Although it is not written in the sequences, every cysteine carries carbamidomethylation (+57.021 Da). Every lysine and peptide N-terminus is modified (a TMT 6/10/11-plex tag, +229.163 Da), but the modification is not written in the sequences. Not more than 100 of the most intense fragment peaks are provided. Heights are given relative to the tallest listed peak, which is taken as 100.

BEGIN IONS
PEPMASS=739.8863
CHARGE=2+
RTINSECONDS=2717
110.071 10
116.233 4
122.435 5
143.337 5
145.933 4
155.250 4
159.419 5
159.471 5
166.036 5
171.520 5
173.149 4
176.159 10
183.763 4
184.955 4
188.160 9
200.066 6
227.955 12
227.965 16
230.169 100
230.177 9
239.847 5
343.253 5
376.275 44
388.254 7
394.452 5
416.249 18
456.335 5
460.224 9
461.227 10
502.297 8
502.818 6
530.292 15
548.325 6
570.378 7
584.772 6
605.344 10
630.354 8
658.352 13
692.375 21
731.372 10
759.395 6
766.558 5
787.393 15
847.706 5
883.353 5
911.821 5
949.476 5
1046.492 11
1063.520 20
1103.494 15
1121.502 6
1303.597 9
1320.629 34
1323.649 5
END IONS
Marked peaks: 376.28: y1 +K, 548.33: y3 +GD, 605.34: y4 +G, 692.38: y5 +S, 949.48: y7 +QE, 1063.52: y8 +N, 416.25: b1 +W, 530.29: b2 +N, 658.35: b3 +Q, 787.39: b4 +E, 1103.49: b8, 1046.49: y8-NH3, 388.25: a1, 502.30: a2, 630.35: a3, 759.40: a4, 731.37: precursor-NH3++, 230.17: intact tag
Leading candidate: WNQESGGDK
Assignment confidence: 0.99
Mods: only the fixed ones; Formula: C58[13C]8H101N15[15N]2O21; Monoisotopic mass: 1477.7567 Da; Precursor mass error: +0.9 ppm; Share of listed intensity explained: 57%; Species: Drosophila melanogaster; Neutral mass: 1477.758 Da; Residues the ladder does not order: G7-D8

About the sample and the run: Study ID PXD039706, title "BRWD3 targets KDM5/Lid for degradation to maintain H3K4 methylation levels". The sample was obtained from Drosophila melanogaster. Digest: trypsin. Acquisition details: instrument Orbitrap Fusion, fragmentation HCD.